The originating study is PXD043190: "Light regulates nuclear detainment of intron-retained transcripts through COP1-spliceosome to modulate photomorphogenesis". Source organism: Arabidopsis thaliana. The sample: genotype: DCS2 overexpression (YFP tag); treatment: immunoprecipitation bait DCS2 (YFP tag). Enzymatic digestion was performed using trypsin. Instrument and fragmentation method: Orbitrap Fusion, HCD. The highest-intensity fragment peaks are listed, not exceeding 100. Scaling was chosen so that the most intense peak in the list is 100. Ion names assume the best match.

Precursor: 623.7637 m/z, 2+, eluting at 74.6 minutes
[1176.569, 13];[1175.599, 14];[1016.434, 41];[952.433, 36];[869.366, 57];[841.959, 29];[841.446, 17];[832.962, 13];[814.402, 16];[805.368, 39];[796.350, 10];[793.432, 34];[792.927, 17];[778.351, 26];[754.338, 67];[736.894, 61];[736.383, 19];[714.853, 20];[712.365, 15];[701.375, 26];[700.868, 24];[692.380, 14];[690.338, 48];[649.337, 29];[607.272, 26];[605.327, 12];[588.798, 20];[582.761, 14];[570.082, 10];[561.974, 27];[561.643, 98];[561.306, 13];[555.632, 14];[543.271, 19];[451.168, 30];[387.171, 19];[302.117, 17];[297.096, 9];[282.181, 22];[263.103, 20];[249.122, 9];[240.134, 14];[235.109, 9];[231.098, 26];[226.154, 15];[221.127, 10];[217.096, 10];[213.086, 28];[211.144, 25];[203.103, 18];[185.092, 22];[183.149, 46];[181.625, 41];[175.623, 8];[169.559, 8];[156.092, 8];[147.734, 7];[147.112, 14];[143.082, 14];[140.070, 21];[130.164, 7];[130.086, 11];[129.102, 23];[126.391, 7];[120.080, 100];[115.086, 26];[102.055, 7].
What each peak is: y2 (297.096), y4 (451.168), y5 (607.272), y6 (754.338), y7 (869.366), y8 (1016.434), b2 (231.098), y4-CH4SO (387.171), y5-CH4SO (543.271), y6-CH4SO (690.338), y7-CH4SO (805.368), y8-CH4SO (952.433), b2-H2O (213.086), b6-H2O (778.351), a1 (102.055), a2 (203.103), PGM[Oxidation] internal (302.117), imm F (120.080)
Best match: ETFDFRPGM[Oxidation]M (confidence 0.80); alternatively ETFDFRPGMM[Oxidation] (confidence 0.15)
These differ only in where the modification sits.